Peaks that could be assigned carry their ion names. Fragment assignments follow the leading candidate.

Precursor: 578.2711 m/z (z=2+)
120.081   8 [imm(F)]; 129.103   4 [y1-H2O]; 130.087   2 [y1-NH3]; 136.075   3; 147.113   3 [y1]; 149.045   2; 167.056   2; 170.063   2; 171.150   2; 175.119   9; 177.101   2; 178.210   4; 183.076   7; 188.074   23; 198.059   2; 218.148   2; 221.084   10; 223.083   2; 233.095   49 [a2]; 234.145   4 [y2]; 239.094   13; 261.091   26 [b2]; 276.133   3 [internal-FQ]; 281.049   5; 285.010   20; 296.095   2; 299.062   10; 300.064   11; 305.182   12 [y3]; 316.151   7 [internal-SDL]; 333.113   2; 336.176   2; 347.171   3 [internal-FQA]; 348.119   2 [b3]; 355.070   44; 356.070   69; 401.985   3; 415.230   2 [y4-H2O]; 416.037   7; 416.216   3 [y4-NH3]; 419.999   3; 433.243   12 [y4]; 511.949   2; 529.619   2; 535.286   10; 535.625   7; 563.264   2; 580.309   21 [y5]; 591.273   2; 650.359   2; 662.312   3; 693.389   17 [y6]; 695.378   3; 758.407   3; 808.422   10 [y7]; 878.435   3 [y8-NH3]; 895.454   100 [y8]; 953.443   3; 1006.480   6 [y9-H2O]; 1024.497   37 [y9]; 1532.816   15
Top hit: MESDLFQASK
Match probability: 99%
Alternative assignments: -
Modifications: none; Chemical formula: C49H78N12O18S; Mass error: -0.1 ppm; Share of listed intensity explained: 52%; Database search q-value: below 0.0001; Source protein: Uncharacterized protein LOC113504314 (LOC113504314, A0A7E5WNP7); Position in protein: 459-468; Precursor neutral mass: 1154.528 Da; Order not shown by the fragments: none

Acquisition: Species listed for the study: Spodoptera frugiperda and Trichoplusia ni. Proteins were digested with trypsin. Fragment m/z values are singly charged equivalents where a charge could be assigned, and as recorded otherwise.